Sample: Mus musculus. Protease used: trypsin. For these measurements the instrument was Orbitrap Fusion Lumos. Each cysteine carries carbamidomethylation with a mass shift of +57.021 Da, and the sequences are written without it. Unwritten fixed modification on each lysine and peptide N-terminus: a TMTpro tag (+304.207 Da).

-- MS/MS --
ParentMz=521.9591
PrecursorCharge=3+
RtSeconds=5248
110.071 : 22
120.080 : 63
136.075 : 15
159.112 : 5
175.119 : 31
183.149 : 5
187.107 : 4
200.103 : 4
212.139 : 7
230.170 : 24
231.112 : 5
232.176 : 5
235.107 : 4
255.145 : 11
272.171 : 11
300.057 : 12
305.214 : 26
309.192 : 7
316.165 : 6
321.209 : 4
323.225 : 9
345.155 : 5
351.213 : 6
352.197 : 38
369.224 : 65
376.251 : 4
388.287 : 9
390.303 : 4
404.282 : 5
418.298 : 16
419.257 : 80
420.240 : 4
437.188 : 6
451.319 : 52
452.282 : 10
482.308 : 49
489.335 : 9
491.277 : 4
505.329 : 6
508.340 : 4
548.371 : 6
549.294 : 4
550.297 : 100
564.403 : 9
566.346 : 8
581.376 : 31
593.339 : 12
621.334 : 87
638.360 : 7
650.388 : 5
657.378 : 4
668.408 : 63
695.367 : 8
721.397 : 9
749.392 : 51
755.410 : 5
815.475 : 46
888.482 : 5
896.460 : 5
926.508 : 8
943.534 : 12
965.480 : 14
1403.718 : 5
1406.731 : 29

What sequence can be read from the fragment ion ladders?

Precursor (3+) at m/z 521.9591: neutral mass 1562.855 Da.

y-ion ladder, read starting at the C-terminus, from H2O plus a proton (19.018):
y1 175.119: +156.101 = R
y2 272.171: +97.052 = P
y3 369.224: +97.053 = P
y4 482.308: +113.084 = L/I
y5 581.376: +99.068 = V
y6 668.408: +87.032 = S
y7 815.475: +147.067 = F
y8 943.534: +128.059 = Q
Subtracting the last y ion from MH+: 620.33 = a mass that would fit C(+57.02) + R, after taking off the terminal +304.21

b ions, from the N-terminus, starting at a proton (1.007):
b1 419.257: +418.250 = N with the terminal +304.21
b2 550.297: +131.040 = M
b3 621.334: +71.037 = A
b4 749.392: +128.058 = Q
b5 896.460: +147.068 = F

NMAQFSVLPPR matches; calculated mass 1562.856 Da. Caveat: nothing in these steps tells L from I.

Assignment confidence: high
Fragment annotation:
y1	175.119
y2	272.171
y3	369.224
y4	482.308
y5	581.376
y6	668.408
y7	815.475
y8	943.534
b1	419.257
b2	550.297
b3	621.334
b4	749.392
b5	896.460
y2-NH3	255.145
y3-H2O	351.213
y3-NH3	352.197
y8-NH3	926.508
b6-H2O	965.480
a3	593.339
a4	721.397
internal-SV-CO	159.112
internal-SV	187.107
internal-AQ	200.103
internal-FS	235.107
imm F	120.080
whole tag	305.214